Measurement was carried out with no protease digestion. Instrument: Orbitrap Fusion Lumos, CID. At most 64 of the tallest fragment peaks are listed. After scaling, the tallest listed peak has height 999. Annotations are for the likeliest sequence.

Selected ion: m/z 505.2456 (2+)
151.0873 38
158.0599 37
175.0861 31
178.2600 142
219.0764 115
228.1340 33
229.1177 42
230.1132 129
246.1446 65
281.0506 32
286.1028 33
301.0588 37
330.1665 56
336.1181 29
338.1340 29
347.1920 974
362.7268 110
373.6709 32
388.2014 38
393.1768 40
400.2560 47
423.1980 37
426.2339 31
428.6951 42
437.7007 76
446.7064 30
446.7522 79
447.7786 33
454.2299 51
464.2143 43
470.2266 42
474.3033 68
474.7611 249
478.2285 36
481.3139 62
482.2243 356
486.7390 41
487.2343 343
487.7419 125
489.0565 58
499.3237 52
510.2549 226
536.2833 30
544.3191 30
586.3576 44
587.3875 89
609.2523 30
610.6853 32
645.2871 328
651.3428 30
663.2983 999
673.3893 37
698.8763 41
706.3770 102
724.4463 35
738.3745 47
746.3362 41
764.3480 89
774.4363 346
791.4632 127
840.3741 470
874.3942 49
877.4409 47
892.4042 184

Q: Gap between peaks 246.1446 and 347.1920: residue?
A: The peaks are 101.0474 apart, matching threonine (T) with residue mass 101.0477.

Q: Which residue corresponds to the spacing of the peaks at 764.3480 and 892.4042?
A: The spacing comes out at 128.0562. That corresponds to glutamine (Q), residue mass 128.0586.

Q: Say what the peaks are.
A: {"246.1446": "y2 +QV", "347.1920": "y3 +T", "510.2549": "y4 +Y", "706.3770": "y6 +PV", "663.2983": "b6", "764.3480": "b7 +T", "892.4042": "b8 +Q", "228.1340": "y2-18", "229.1177": "y2-17", "330.1665": "y3-17", "286.1028": "b3-18", "482.2243": "b5-18", "645.2871": "b6-18", "746.3362": "b7-18", "874.3942": "b8-18", "230.1132": "int TQ", "393.1768": "int YTQ"}

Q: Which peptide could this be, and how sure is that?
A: {"ESSPVYTQV": "99%"}

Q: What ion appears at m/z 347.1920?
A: Ion y3 is the peak at m/z 347.1920: the last 3 residues (TQV), charge 1+.

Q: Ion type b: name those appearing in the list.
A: b6, b7 and b8.

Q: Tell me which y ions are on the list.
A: y2, y3, y4 and y6.